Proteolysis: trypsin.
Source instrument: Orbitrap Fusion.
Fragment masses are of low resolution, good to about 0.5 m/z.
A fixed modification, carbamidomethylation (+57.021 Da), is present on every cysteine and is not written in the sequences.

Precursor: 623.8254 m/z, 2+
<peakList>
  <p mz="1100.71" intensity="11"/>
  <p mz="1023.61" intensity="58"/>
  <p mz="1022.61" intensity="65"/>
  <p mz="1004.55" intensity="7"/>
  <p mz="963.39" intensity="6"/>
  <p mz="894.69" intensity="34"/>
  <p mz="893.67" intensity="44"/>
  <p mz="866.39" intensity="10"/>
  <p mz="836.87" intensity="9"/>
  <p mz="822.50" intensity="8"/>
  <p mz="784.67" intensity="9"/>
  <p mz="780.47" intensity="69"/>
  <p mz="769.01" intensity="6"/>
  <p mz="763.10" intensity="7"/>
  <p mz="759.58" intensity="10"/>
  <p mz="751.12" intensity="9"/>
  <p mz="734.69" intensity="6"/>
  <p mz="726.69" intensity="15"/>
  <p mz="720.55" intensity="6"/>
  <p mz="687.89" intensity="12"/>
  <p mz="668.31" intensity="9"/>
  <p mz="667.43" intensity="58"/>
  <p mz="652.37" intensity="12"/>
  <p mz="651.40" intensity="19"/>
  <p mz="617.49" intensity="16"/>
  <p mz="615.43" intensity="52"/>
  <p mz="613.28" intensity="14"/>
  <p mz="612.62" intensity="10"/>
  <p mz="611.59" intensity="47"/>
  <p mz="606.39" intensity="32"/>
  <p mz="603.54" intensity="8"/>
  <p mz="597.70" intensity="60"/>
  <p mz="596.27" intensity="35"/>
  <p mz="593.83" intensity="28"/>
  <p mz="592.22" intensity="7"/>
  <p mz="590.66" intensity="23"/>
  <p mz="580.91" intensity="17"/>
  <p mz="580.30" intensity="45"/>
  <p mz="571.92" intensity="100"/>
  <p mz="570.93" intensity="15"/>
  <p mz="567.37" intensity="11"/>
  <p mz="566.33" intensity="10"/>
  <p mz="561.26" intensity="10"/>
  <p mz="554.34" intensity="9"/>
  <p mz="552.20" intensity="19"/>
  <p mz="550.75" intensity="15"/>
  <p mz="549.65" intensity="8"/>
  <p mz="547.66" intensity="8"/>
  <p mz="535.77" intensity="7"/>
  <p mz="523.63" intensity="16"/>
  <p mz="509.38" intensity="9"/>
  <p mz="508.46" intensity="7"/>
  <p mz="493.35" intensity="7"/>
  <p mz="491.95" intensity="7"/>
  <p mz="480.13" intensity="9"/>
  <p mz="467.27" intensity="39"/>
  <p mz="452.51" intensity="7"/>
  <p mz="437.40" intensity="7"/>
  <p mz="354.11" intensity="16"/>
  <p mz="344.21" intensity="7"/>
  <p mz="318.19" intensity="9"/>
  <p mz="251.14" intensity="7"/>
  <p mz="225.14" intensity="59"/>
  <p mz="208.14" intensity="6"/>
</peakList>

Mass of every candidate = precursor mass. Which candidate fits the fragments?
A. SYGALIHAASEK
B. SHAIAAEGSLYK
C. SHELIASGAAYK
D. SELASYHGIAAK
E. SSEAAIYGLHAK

Option C. A count of matched b and y ions gives 5 for A, 7 for B, 15 for C, 7 for D and 5 for E.

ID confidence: 99%
Annotation: 780.47 = y_8 | 1022.61 = y_10 | 225.14 = b_2 | 667.43 = y_7 | 580.30 = b_5 | 893.67 = y_9 | 467.27 = b_4 | 596.27 = y_6 | 651.40 = b_6 | 354.11 = b_3 | 1100.71 = b_11 | 866.39 = b_9 | 509.38 = y_5 | 668.31 = y_7 isotope | 1004.55 = y_10-H2O | 208.14 = b_2-NH3 | 720.55 = b_7-H2O